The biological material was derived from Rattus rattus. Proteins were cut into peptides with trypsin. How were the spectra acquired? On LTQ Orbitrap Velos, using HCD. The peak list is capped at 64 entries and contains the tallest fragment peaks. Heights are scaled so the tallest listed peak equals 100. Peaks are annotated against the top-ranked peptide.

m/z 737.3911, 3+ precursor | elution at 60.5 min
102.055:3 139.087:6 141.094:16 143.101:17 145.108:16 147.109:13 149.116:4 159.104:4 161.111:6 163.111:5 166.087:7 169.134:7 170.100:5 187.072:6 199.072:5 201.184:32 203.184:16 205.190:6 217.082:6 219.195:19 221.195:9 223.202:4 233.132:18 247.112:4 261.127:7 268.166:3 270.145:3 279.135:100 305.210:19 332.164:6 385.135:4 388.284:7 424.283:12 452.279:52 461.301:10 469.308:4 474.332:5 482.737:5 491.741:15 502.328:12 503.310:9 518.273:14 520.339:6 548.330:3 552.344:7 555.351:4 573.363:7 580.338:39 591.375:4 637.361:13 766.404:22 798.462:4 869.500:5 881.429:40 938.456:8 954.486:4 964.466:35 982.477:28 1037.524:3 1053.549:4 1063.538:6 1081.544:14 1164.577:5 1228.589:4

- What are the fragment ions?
  y2 = 279.135 | y4 = 798.462 | y5 = 869.500 | b1 = 452.279 | b2 = 580.338 | b3 = 637.361 | b4 = 766.404 | b5 = 881.429 | b6 = 982.477 | b7 = 1081.544 | b8 = 1228.589 | y2-H2O = 261.127 | b6-H2O = 964.466 | b7-H2O = 1063.538 | b8-CH4SO = 1164.577 | a1 = 424.283 | a2 = 552.344 | a6 = 954.486 | a7 = 1053.549 | internal GE = 187.072 | internal DT-H2O = 199.072 | internal DT = 217.082 | internal VM[Oxidation] = 247.112 | internal M[Oxidation]IA = 332.164 | internal SK[iTRAQ8plex]-H2O = 502.328 | internal SK[iTRAQ8plex] = 520.339 | internal ASK[iTRAQ8plex]-H2O = 573.363 | internal ASK[iTRAQ8plex] = 591.375 | immonium E = 102.055 | cleaved tag = 305.210

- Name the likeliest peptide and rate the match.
  [iTRAQ8plex]-FQGEDTVM[Oxidation]IASK[iTRAQ8plex]PY
Confidence: high, 99%

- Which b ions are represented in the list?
  b1, b2, b3, b4, b5, b6, b7 and b8.

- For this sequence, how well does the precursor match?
  Calculation gives m/z 737.3923, hence an error of -1.6 ppm.